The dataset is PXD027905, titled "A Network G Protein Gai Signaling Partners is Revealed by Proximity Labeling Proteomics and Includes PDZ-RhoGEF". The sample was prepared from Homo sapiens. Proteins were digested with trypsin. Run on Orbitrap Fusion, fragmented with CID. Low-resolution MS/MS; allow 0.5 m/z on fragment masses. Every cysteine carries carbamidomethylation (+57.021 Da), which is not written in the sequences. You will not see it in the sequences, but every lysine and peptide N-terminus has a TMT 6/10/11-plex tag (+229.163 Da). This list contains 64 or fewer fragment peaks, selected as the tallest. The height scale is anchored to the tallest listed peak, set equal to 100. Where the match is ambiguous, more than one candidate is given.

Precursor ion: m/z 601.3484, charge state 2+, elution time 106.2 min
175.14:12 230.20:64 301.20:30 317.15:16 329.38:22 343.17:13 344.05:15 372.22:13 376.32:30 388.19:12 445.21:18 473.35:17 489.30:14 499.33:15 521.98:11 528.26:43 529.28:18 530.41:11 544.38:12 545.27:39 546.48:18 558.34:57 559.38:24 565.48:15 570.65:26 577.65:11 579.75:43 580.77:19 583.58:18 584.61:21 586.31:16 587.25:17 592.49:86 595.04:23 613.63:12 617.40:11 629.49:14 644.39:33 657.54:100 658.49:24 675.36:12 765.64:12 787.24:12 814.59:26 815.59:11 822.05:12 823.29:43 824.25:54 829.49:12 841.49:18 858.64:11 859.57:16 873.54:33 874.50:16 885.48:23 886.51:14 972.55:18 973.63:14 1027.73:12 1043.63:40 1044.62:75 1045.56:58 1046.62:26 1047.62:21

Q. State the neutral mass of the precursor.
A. 1200.682 Da, obtained as 2 × (m/z − 1.00728).

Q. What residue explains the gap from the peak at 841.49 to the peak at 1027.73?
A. That is a gap of 186.24, so it matches tryptophan (W) (residue mass 186.08).

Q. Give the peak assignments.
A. {"657.54": "b5", "592.49": "p-H2O^2", "558.34": "b4", "545.27": "y4", "644.39": "y5", "814.59": "y7", "658.49": "b5 iso1", "559.38": "b4 iso1", "885.48": "y8", "841.49": "b7", "445.21": "b3", "317.15": "b1", "886.51": "y8 iso1", "343.17": "y2-H2O", "175.14": "y1", "1027.73": "b8", "388.19": "b2", "815.59": "y7 iso1"}

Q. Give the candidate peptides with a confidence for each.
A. SAGLVPSWR (0.99)

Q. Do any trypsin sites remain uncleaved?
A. No missed cleavages.

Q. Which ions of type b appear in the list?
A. b1, b2, b3, b4, b5, b7 and b8.

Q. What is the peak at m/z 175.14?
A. The peak at m/z 175.14 belongs to y1, i.e. the last residue (R), charge 1+.